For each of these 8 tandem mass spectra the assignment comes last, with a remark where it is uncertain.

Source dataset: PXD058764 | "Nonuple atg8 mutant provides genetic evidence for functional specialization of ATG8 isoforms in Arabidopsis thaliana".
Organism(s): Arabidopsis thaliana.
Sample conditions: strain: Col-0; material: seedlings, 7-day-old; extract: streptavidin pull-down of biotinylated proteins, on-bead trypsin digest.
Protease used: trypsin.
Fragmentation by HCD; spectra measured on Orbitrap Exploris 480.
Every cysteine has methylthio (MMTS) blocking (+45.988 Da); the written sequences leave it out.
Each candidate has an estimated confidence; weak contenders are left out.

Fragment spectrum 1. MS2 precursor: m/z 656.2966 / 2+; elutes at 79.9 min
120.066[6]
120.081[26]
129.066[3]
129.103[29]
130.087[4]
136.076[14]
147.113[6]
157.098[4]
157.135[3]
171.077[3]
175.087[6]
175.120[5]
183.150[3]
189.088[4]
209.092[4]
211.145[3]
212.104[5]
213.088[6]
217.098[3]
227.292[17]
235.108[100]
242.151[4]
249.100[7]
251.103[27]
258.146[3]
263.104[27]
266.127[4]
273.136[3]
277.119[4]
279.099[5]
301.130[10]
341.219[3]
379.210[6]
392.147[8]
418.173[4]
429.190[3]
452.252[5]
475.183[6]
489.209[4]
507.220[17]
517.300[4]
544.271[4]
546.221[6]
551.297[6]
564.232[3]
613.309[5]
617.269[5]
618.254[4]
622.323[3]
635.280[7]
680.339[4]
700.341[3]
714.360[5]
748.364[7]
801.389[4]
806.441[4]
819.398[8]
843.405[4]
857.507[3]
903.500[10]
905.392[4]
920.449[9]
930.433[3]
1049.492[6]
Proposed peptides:
* DFETAIQHYST: secure, 99%
Identified fragments:
120.066[6] (y1)
120.081[26] (imm. F)
129.066[3] (n/a)
129.103[29] (n/a)
130.087[4] (n/a)
136.076[14] (imm. Y)
147.113[6] (n/a)
157.098[4] (n/a)
157.135[3] (n/a)
171.077[3] (n/a)
175.087[6] (n/a)
175.120[5] (n/a)
183.150[3] (n/a)
189.088[4] (y2-H2O)
209.092[4] (n/a)
211.145[3] (n/a)
212.104[5] (n/a)
213.088[6] (n/a)
217.098[3] (n/a)
227.292[17] (n/a)
235.108[100] (a2)
242.151[4] (int IQ)
249.100[7] (n/a)
251.103[27] (int YS)
258.146[3] (n/a)
263.104[27] (b2)
266.127[4] (int QH)
273.136[3] (int HY-CO)
277.119[4] (int FE)
279.099[5] (n/a)
301.130[10] (int HY)
341.219[3] (n/a)
379.210[6] (int IQH)
392.147[8] (b3)
418.173[4] (n/a)
429.190[3] (int QHY)
452.252[5] (n/a)
475.183[6] (b4-H2O)
489.209[4] (y4-H2O)
507.220[17] (y4)
517.300[4] (n/a)
544.271[4] (n/a)
546.221[6] (b5-H2O)
551.297[6] (n/a)
564.232[3] (b5)
613.309[5] (n/a)
617.269[5] (y5-H2O)
618.254[4] (y5-NH3)
622.323[3] (n/a)
635.280[7] (y5)
680.339[4] (n/a)
700.341[3] (n/a)
714.360[5] (n/a)
748.364[7] (y6)
801.389[4] (y7-H2O)
806.441[4] (n/a)
819.398[8] (y7)
843.405[4] (n/a)
857.507[3] (n/a)
903.500[10] (n/a)
905.392[4] (n/a)
920.449[9] (y8)
930.433[3] (n/a)
1049.492[6] (y9)

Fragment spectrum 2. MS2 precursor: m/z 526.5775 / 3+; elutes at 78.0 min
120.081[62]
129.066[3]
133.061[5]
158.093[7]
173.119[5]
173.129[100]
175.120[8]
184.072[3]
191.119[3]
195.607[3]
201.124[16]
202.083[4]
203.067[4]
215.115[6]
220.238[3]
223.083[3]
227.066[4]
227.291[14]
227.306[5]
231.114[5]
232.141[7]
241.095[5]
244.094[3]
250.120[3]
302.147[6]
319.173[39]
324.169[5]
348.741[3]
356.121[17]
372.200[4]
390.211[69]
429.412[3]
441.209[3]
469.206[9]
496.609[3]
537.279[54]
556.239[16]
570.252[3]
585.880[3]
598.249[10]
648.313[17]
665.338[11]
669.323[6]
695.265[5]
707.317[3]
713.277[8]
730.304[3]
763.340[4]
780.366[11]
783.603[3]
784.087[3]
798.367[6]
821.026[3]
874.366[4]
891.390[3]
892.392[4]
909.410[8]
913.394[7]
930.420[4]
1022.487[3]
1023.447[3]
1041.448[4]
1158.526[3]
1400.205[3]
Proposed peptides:
* SLDSH(+15.99)IEDQFASGR: favoured, 70%
Identified fragments:
120.081[62] (imm. F)
129.066[3] (n/a)
133.061[5] (n/a)
158.093[7] (y1-NH3)
173.119[5] (n/a)
173.129[100] (a2)
175.120[8] (y1)
184.072[3] (n/a)
191.119[3] (n/a)
195.607[3] (y4++)
201.124[16] (b2)
202.083[4] (n/a)
203.067[4] (int DS)
215.115[6] (y2-NH3)
220.238[3] (n/a)
223.083[3] (int SH(+15.99)-H2O)
227.066[4] (n/a)
227.291[14] (n/a)
227.306[5] (n/a)
231.114[5] (n/a)
232.141[7] (y2)
241.095[5] (int SH(+15.99))
244.094[3] (int DQ)
250.120[3] (n/a)
302.147[6] (y3-NH3)
319.173[39] (y3)
324.169[5] (y6-H2O++)
348.741[3] (n/a)
356.121[17] (int DSH(+15.99))
372.200[4] (y4-H2O)
390.211[69] (y4)
429.412[3] (n/a)
441.209[3] (n/a)
469.206[9] (int LDSH(+15.99))
496.609[3] (n/a)
537.279[54] (y5)
556.239[16] (b5)
570.252[3] (n/a)
585.880[3] (n/a)
598.249[10] (n/a)
648.313[17] (y6-NH3)
665.338[11] (y6)
669.323[6] (b6)
695.265[5] (n/a)
707.317[3] (n/a)
713.277[8] (n/a)
730.304[3] (n/a)
763.340[4] (y7-NH3)
780.366[11] (y7)
783.603[3] (n/a)
784.087[3] (n/a)
798.367[6] (b7)
821.026[3] (n/a)
874.366[4] (n/a)
891.390[3] (y8-H2O)
892.392[4] (n/a)
909.410[8] (y8)
913.394[7] (b8)
930.420[4] (n/a)
1022.487[3] (y9)
1023.447[3] (b9-H2O)
1041.448[4] (b9)
1158.526[3] (y10-NH3)
1400.205[3] (n/a)

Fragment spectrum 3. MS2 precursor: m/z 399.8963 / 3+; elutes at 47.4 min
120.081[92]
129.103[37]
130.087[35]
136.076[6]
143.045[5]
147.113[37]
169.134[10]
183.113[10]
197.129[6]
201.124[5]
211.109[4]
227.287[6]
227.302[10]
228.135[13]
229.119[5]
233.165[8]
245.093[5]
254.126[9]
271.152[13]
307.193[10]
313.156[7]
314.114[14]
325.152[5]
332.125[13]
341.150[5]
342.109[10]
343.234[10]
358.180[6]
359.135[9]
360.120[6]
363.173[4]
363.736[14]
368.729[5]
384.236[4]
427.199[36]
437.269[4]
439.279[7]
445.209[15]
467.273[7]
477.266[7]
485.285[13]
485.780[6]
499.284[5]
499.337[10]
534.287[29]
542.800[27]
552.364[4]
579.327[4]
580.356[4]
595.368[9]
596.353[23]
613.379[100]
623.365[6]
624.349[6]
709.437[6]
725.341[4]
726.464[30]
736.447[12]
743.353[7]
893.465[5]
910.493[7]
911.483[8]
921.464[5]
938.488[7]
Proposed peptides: no peptide assigned

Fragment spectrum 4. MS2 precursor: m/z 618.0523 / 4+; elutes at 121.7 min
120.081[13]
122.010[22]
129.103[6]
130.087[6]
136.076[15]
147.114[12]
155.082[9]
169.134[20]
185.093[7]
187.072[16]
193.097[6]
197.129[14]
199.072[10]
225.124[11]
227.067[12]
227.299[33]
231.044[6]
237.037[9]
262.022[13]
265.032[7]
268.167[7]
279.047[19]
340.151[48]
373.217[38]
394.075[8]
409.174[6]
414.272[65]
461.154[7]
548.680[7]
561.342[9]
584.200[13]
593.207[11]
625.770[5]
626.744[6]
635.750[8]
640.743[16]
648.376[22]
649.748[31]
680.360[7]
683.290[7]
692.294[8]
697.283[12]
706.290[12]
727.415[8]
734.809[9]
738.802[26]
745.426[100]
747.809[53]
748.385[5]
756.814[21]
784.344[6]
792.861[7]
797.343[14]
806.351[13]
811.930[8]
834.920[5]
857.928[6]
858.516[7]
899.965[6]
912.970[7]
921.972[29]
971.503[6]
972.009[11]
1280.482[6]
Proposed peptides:
* EDGEPVGYNDALITVLPSFPGIK plus a calcium ion in place of two protons (+37.947 Da), site not determined: uncertain, 40%
Identified fragments:
120.081[13] (imm. F)
122.010[22] (n/a)
129.103[6] (y1-H2O)
130.087[6] (y1-NH3)
136.076[15] (imm. Y)
147.114[12] (y1)
155.082[9] (n/a)
169.134[20] (n/a)
185.093[7] (n/a)
187.072[16] (n/a)
193.097[6] (n/a)
197.129[14] (n/a)
199.072[10] (n/a)
225.124[11] (n/a)
227.067[12] (b2-H2O)
227.299[33] (n/a)
231.044[6] (n/a)
237.037[9] (n/a)
262.022[13] (n/a)
265.032[7] (n/a)
268.167[7] (int PGI)
279.047[19] (n/a)
340.151[48] (n/a)
373.217[38] (y7++)
394.075[8] (n/a)
409.174[6] (n/a)
414.272[65] (y4)
461.154[7] (n/a)
548.680[7] (n/a)
561.342[9] (y5)
584.200[13] (n/a)
593.207[11] (n/a)
625.770[5] (n/a)
626.744[6] (n/a)
635.750[8] (n/a)
640.743[16] (n/a)
648.376[22] (y6)
649.748[31] (n/a)
680.360[7] (n/a)
683.290[7] (n/a)
692.294[8] (n/a)
697.283[12] (n/a)
706.290[12] (n/a)
727.415[8] (y7-H2O)
734.809[9] (n/a)
738.802[26] (n/a)
745.426[100] (y7)
747.809[53] (n/a)
748.385[5] (n/a)
756.814[21] (n/a)
784.344[6] (n/a)
792.861[7] (n/a)
797.343[14] (n/a)
806.351[13] (n/a)
811.930[8] (y15++)
834.920[5] (n/a)
857.928[6] (n/a)
858.516[7] (y8)
899.965[6] (n/a)
912.970[7] (y17-H2O++)
921.972[29] (y17++)
971.503[6] (y18++)
972.009[11] (y18++ isotope)
1280.482[6] (b12-H2O)

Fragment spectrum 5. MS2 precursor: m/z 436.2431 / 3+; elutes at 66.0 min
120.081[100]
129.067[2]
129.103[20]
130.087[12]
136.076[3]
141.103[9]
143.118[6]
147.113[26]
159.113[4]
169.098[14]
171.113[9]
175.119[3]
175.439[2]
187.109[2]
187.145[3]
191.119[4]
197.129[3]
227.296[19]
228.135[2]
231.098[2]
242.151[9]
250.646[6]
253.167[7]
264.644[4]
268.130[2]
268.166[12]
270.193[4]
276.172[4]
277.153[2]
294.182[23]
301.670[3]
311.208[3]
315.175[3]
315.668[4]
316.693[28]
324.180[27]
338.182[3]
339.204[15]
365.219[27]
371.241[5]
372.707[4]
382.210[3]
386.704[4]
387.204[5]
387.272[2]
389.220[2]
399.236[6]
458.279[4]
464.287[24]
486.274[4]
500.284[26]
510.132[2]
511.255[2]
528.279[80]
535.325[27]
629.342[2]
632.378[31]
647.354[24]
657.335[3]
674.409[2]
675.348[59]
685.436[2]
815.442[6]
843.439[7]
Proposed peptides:
* LREEFPAVAFK: secure, 99%
Identified fragments:
120.081[100] (imm. F)
129.067[2] (n/a)
129.103[20] (y1-H2O)
130.087[12] (y1-NH3)
136.076[3] (n/a)
141.103[9] (int PA-CO)
143.118[6] (int AV-CO)
147.113[26] (y1)
159.113[4] (n/a)
169.098[14] (int PA)
171.113[9] (int AV)
175.119[3] (n/a)
175.439[2] (n/a)
187.109[2] (n/a)
187.145[3] (n/a)
191.119[4] (b3-H2O++)
197.129[3] (n/a)
227.296[19] (n/a)
228.135[2] (n/a)
231.098[2] (n/a)
242.151[9] (int AVA)
250.646[6] (n/a)
253.167[7] (b2-NH3)
264.644[4] (b4++)
268.130[2] (n/a)
268.166[12] (y5++)
270.193[4] (b2)
276.172[4] (y2-H2O)
277.153[2] (y2-NH3)
294.182[23] (y2)
301.670[3] (n/a)
311.208[3] (n/a)
315.175[3] (n/a)
315.668[4] (n/a)
316.693[28] (y6++)
324.180[27] (n/a)
338.182[3] (n/a)
339.204[15] (int PAVA)
365.219[27] (y3)
371.241[5] (a3)
372.707[4] (n/a)
382.210[3] (b3-NH3)
386.704[4] (b6++)
387.204[5] (n/a)
387.272[2] (n/a)
389.220[2] (int AVAF)
399.236[6] (b3)
458.279[4] (n/a)
464.287[24] (y4)
486.274[4] (int PAVAF)
500.284[26] (a4)
510.132[2] (n/a)
511.255[2] (b4-NH3)
528.279[80] (b4)
535.325[27] (y5)
629.342[2] (n/a)
632.378[31] (y6)
647.354[24] (a5)
657.335[3] (b5-H2O)
674.409[2] (n/a)
675.348[59] (b5)
685.436[2] (n/a)
815.442[6] (a7)
843.439[7] (b7)

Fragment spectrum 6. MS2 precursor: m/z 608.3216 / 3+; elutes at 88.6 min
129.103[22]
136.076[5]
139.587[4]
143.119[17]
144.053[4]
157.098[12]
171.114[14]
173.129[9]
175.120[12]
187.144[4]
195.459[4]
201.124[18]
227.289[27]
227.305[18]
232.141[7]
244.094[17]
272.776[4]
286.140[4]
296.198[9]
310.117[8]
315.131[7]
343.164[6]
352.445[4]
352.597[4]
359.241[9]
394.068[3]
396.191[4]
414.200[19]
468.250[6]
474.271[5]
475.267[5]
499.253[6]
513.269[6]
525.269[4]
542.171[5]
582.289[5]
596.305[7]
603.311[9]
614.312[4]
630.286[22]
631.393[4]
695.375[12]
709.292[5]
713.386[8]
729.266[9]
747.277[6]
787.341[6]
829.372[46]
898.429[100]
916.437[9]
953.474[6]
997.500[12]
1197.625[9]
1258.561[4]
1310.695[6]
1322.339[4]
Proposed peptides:
* VADQVLSIVPT(-18.01)DEDAIR: uncertain, 55%
* VADQVLSIVPTD(-18.01)EDAIR: outside chance, 30%
The doubt is over which residue is modified.
Identified fragments, taking the likeliest candidate:
129.103[22] (n/a)
136.076[5] (n/a)
139.587[4] (n/a)
143.119[17] (a2)
144.053[4] (n/a)
157.098[12] (n/a)
171.114[14] (b2)
173.129[9] (int LS-CO)
175.120[12] (y1)
187.144[4] (n/a)
195.459[4] (n/a)
201.124[18] (int LS)
227.289[27] (n/a)
227.305[18] (n/a)
232.141[7] (n/a)
244.094[17] (int DQ)
272.776[4] (n/a)
286.140[4] (b3)
296.198[9] (n/a)
310.117[8] (n/a)
315.131[7] (int ADQ)
343.164[6] (int DQV)
352.445[4] (n/a)
352.597[4] (n/a)
359.241[9] (y3)
394.068[3] (n/a)
396.191[4] (b4-H2O)
414.200[19] (b4)
468.250[6] (n/a)
474.271[5] (y4)
475.267[5] (n/a)
499.253[6] (y9++)
513.269[6] (b5)
525.269[4] (n/a)
542.171[5] (n/a)
582.289[5] (n/a)
596.305[7] (n/a)
603.311[9] (y5)
614.312[4] (n/a)
630.286[22] (n/a)
631.393[4] (n/a)
695.375[12] (b7-H2O)
709.292[5] (n/a)
713.386[8] (b7)
729.266[9] (n/a)
747.277[6] (n/a)
787.341[6] (n/a)
829.372[46] (n/a)
898.429[100] (y8)
916.437[9] (n/a)
953.474[6] (n/a)
997.500[12] (y9)
1197.625[9] (y11)
1258.561[4] (n/a)
1310.695[6] (y12)
1322.339[4] (n/a)

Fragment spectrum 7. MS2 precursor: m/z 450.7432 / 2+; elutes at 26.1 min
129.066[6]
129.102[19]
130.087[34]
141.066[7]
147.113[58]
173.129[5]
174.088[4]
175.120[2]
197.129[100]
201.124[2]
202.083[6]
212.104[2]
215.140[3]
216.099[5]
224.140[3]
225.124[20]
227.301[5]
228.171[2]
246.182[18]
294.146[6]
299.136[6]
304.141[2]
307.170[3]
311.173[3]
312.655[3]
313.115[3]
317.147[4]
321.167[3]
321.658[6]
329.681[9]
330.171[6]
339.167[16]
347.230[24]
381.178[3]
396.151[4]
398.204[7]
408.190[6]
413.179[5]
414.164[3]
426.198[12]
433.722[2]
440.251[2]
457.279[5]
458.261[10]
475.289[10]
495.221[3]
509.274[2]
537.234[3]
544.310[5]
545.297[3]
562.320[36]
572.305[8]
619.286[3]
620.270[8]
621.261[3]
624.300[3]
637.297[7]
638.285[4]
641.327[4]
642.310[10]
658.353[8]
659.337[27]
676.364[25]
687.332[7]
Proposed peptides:
* (-18.01)-ELNSQTVK: favoured, 75%
Identified fragments:
129.066[6] (n/a)
129.102[19] (y1-H2O)
130.087[34] (y1-NH3)
141.066[7] (n/a)
147.113[58] (y1)
173.129[5] (int TV-CO)
174.088[4] (int NS-CO)
175.120[2] (n/a)
197.129[100] (a2)
201.124[2] (int TV)
202.083[6] (int NS)
212.104[2] (n/a)
215.140[3] (n/a)
216.099[5] (int SQ)
224.140[3] (n/a)
225.124[20] (b2)
227.301[5] (n/a)
228.171[2] (y2-H2O)
246.182[18] (y2)
294.146[6] (n/a)
299.136[6] (int SQT-H2O)
304.141[2] (n/a)
307.170[3] (n/a)
311.173[3] (a3)
312.655[3] (n/a)
313.115[3] (n/a)
317.147[4] (int SQT)
321.167[3] (n/a)
321.658[6] (n/a)
329.681[9] (y6-H2O++)
330.171[6] (y6-NH3++)
339.167[16] (b3)
347.230[24] (y3)
381.178[3] (n/a)
396.151[4] (n/a)
398.204[7] (a4)
408.190[6] (b4-H2O)
413.179[5] (n/a)
414.164[3] (n/a)
426.198[12] (b4)
433.722[2] (n/a)
440.251[2] (n/a)
457.279[5] (y4-H2O)
458.261[10] (y4-NH3)
475.289[10] (y4)
495.221[3] (n/a)
509.274[2] (n/a)
537.234[3] (b5-NH3)
544.310[5] (y5-H2O)
545.297[3] (y5-NH3)
562.320[36] (y5)
572.305[8] (n/a)
619.286[3] (n/a)
620.270[8] (n/a)
621.261[3] (n/a)
624.300[3] (n/a)
637.297[7] (b6-H2O)
638.285[4] (b6-NH3)
641.327[4] (n/a)
642.310[10] (n/a)
658.353[8] (y6-H2O)
659.337[27] (y6-NH3)
676.364[25] (y6)
687.332[7] (n/a)

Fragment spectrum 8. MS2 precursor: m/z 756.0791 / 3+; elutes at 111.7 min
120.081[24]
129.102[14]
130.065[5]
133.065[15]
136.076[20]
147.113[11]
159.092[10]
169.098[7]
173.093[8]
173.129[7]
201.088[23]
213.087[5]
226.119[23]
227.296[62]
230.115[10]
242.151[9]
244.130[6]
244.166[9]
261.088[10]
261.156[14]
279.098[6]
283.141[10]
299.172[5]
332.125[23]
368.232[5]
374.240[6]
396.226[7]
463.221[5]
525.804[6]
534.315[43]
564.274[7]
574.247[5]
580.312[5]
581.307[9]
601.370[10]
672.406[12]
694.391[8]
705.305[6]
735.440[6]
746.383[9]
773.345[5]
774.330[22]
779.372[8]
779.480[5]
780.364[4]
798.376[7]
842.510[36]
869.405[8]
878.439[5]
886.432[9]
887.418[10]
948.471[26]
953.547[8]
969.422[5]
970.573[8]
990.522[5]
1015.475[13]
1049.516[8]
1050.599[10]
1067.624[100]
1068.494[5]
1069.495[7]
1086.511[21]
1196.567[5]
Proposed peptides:
* AEIGNSSDLQALPQGLANLLNK: probable, 90%
Identified fragments:
120.081[24] (n/a)
129.102[14] (y1-H2O)
130.065[5] (n/a)
133.065[15] (n/a)
136.076[20] (n/a)
147.113[11] (y1)
159.092[10] (n/a)
169.098[7] (n/a)
173.093[8] (a2)
173.129[7] (n/a)
201.088[23] (b2)
213.087[5] (n/a)
226.119[23] (int PQ)
227.296[62] (n/a)
230.115[10] (n/a)
242.151[9] (int LQ)
244.130[6] (y2-NH3)
244.166[9] (y4++)
261.088[10] (n/a)
261.156[14] (y2)
279.098[6] (n/a)
283.141[10] (int PQG)
299.172[5] (int QGL)
332.125[23] (n/a)
368.232[5] (n/a)
374.240[6] (y3)
396.226[7] (int LPQG)
463.221[5] (n/a)
525.804[6] (y10-NH3++)
534.315[43] (y10++)
564.274[7] (n/a)
574.247[5] (n/a)
580.312[5] (n/a)
581.307[9] (int PQGLAN)
601.370[10] (y5)
672.406[12] (y6)
694.391[8] (n/a)
705.305[6] (n/a)
735.440[6] (n/a)
746.383[9] (n/a)
773.345[5] (n/a)
774.330[22] (b8)
779.372[8] (n/a)
779.480[5] (n/a)
780.364[4] (n/a)
798.376[7] (n/a)
842.510[36] (y8)
869.405[8] (b9-H2O)
878.439[5] (n/a)
886.432[9] (n/a)
887.418[10] (b9)
948.471[26] (n/a)
953.547[8] (y9-NH3)
969.422[5] (n/a)
970.573[8] (y9)
990.522[5] (n/a)
1015.475[13] (b10)
1049.516[8] (n/a)
1050.599[10] (y10-NH3)
1067.624[100] (y10)
1068.494[5] (b11-H2O)
1069.495[7] (n/a)
1086.511[21] (b11)
1196.567[5] (n/a)